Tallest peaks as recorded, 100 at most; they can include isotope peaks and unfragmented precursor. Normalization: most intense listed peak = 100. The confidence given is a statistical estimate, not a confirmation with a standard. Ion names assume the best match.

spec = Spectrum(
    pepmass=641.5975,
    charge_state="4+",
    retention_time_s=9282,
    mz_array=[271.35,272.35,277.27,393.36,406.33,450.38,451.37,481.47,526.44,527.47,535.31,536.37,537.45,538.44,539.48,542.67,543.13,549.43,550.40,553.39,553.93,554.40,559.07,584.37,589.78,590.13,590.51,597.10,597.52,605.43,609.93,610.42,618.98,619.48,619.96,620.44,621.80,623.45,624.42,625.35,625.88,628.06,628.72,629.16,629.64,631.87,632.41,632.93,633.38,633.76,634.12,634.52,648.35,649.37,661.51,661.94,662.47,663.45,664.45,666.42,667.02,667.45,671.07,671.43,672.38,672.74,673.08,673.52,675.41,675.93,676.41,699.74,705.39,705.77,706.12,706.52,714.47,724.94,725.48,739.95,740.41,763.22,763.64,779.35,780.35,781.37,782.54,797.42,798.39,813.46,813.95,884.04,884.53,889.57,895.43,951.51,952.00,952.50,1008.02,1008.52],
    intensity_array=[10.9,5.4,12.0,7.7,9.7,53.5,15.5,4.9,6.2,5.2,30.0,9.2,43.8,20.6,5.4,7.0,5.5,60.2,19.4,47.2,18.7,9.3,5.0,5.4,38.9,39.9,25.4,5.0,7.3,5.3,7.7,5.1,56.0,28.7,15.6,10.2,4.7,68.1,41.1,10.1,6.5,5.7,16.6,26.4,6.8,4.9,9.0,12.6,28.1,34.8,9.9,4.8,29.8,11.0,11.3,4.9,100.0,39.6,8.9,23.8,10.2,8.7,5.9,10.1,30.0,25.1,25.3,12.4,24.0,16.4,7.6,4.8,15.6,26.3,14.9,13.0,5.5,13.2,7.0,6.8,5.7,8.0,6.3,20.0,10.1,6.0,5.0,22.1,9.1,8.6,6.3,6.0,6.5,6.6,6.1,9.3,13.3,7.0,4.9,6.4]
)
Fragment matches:
b2	277.27
y3	393.36
y4	450.38
y4 M+1	451.37
b4-H2O	535.31
b4-H2O M+1	536.37
y5	549.43
y5 M+1	550.40
b4	553.39
y13^3	590.13
y14^3	633.76
b5-H2O	648.35
b5-H2O M+1	649.37
y9^2	661.51
y6	662.47
y6 M+1	663.45
b5	666.42
b6	797.42
b6 M+1	798.39
y8	889.57
b13^2	951.51
b8	1008.52
ID: EFFEIMPNYAK[iTRAQ8plex]NIIVGFAR (99%)
Modifications: an iTRAQ 8-plex tag on K11 | Theoretical neutral mass: 2562.3612 Da | Bond coverage: 11 of 18 | From protein: Propionyl-CoA carboxylase beta chain, mitochondrial (PCCB, P05166) | Species: Homo sapiens | Observed mass: 2562.361 Da | Order not fixed by the main ion series: E1-F2, F3-E4, P7-N8, Y9-A10, N12-I13, F17-R19

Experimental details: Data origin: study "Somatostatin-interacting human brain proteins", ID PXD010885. The sample was prepared from Homo sapiens. Affinity capture interactome study identifying human brain proteins that bind somatostatin. Biotinylated SST28, SST14 and a truncated control peptide (SST14Δ7–10) were used as baits on streptavidin beads with frontal lobe extracts from three non-dementia brains; eluates were iTRAQ 8-plex labelled and pooled for relative quantitation. The peptides result from digestion with trypsin. Setup: Orbitrap Fusion ETD, CID. Fragment m/z values are accurate only to about 0.5.